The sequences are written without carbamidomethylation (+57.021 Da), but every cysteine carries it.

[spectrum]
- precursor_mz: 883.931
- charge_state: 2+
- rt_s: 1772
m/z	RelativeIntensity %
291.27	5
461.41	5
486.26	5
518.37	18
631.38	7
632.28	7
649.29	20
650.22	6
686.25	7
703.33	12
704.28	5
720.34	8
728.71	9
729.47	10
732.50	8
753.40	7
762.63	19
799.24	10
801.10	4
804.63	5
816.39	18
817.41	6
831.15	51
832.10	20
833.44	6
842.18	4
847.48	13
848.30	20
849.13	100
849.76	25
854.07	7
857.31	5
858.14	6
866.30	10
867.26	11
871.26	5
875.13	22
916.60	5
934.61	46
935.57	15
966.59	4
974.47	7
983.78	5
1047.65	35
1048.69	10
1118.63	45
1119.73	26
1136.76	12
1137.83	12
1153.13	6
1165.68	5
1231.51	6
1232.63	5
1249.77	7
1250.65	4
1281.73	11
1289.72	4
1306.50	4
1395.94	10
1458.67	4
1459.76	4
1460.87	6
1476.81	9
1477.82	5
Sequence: NEQNYALSDTLGGLGSK
Reliability: near certain
Modifications: none | Share of listed intensity explained: 51% | Bonds covered: 11 of 16 | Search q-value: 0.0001 | Taxon: Eubacterium limosum | Neutral mass: 1765.847 Da | Order taken from the database: N1-E2, T10-L11, G13-L14, G15-K17
Explained peaks:
| m/z | ion |
|---|---|
| 291.27 | y3 |
| 461.41 | y5 |
| 518.37 | y6 |
| 732.50 | y8 |
| 847.48 | y9 |
| 934.61 | y10 |
| 1047.65 | y11 |
| 1118.63 | y12 |
| 1281.73 | y13 |
| 1395.94 | y14 |
| 762.63 | y15(2+) |
| 486.26 | b4 |
| 649.29 | b5 |
| 720.34 | b6 |
| 833.44 | b7 |
| 1249.77 | b11 |
| 1476.81 | b14 |
| 916.60 | y10-H2O |
| 703.33 | b6-NH3 |
| 816.39 | b7-NH3 |
| 1289.72 | b12-NH3 |
| 1458.67 | b14-H2O |
| 1459.76 | b14-NH3 |
| 875.13 | p-H2O(2+) |
| 650.22 | b5 iso1 |
| 704.28 | b6-NH3 iso1 |
| 817.41 | b7-NH3 iso1 |
| 935.57 | y10 iso1 |
| 1048.69 | y11 iso1 |
| 1119.73 | y12 iso1 |
| 1250.65 | b11 iso1 |
| 1477.82 | b14 iso1 |

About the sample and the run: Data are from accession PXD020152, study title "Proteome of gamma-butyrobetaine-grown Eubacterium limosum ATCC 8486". Species of origin: Eubacterium limosum. Experimental condition: strain: ATCC 8486; genome: CP019962.1; material: cells; treatment: gamma-butyrobetaine as growth substrate; dose: 50 mM; medium: defined anaerobic low salt medium. The proteins had been digested by trypsin. Which instrument? Orbitrap Fusion. The fragment scans are low resolution (about ±0.5 m/z).